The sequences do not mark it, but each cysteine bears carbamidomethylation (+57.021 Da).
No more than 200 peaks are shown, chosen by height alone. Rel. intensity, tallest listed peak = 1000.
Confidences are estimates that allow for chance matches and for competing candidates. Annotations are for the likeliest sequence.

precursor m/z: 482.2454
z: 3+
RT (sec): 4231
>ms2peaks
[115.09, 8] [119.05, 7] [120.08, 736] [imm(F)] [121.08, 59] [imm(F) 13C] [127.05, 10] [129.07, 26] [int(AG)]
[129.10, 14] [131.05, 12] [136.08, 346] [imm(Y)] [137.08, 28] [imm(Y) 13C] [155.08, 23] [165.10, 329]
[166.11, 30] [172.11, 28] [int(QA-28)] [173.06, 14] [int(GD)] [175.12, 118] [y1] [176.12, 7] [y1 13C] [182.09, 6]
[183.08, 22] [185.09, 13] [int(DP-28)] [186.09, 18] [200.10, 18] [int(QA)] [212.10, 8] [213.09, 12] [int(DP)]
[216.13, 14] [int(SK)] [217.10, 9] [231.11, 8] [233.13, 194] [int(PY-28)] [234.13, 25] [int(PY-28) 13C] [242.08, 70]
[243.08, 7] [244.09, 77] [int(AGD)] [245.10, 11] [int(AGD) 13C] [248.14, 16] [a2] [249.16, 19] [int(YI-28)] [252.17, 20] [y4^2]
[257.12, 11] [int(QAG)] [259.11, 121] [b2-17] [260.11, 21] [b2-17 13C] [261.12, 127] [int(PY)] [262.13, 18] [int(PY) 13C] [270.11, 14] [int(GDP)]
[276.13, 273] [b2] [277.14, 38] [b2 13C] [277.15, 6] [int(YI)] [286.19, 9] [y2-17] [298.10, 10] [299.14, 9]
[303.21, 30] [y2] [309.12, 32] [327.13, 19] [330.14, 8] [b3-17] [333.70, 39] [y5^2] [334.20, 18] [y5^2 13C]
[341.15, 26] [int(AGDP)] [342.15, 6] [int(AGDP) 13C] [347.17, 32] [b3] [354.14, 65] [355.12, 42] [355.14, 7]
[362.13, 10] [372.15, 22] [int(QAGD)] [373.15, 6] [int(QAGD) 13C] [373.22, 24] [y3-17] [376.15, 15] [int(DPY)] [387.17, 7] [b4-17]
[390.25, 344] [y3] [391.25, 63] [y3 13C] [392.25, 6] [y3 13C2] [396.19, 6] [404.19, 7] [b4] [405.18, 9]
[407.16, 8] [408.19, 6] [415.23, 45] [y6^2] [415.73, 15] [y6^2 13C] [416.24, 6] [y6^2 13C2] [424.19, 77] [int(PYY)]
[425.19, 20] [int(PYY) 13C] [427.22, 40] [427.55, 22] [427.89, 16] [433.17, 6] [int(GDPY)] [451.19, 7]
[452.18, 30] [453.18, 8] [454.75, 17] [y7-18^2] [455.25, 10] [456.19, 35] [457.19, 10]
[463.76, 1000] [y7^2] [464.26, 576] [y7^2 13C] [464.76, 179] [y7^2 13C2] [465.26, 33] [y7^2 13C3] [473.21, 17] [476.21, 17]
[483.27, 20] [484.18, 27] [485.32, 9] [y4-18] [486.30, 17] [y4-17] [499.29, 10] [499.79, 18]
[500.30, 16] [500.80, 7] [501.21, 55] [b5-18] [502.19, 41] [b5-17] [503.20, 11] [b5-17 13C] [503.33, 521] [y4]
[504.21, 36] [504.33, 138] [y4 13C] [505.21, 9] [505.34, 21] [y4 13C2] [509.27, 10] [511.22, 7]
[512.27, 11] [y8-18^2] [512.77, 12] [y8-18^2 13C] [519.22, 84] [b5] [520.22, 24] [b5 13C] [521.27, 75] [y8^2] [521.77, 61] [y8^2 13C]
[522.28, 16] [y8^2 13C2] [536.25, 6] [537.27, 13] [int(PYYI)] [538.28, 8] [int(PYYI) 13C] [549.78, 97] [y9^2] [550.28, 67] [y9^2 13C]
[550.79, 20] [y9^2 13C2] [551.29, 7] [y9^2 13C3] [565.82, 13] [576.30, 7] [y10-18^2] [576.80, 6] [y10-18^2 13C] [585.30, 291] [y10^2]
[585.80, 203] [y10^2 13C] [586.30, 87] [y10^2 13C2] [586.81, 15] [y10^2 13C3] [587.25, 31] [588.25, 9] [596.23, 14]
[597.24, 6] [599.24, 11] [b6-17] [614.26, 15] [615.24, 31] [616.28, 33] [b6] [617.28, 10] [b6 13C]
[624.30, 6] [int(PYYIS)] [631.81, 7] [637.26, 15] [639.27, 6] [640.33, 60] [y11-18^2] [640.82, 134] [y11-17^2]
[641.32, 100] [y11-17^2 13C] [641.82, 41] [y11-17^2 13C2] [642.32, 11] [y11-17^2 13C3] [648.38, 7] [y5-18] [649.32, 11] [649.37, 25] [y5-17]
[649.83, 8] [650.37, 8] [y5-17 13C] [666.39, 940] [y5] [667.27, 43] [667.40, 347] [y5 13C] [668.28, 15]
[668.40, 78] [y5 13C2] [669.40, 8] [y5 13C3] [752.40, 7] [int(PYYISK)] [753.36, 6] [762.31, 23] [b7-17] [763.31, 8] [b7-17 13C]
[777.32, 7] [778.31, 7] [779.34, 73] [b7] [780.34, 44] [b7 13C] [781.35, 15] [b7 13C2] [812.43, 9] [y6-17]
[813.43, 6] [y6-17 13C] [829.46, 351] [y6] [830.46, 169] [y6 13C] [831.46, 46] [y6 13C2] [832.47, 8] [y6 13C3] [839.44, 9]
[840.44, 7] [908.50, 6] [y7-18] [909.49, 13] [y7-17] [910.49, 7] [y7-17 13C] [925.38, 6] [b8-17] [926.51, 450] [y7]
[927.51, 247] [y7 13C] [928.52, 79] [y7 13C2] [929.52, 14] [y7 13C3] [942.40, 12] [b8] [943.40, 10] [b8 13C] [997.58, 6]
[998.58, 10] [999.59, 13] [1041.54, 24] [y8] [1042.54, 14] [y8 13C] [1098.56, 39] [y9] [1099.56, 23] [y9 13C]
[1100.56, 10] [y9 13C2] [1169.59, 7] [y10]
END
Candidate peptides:
1. FQAGDPYYISKR: high, 99%
PTMs: none; Error: -0.2 ppm; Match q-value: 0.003; From protein: DNA (cytosine-5)-methyltransferase 3A (DNMT3A, Q9Y6K1); Organism: Homo sapiens; Cleavage: one end was not made by the enzyme; Order not shown by the fragments: F1-Q2

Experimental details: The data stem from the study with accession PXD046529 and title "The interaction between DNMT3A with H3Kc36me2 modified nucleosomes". The material is from Homo sapiens. The protein sample was treated with trypsin for digestion. The data come from Orbitrap Fusion Lumos.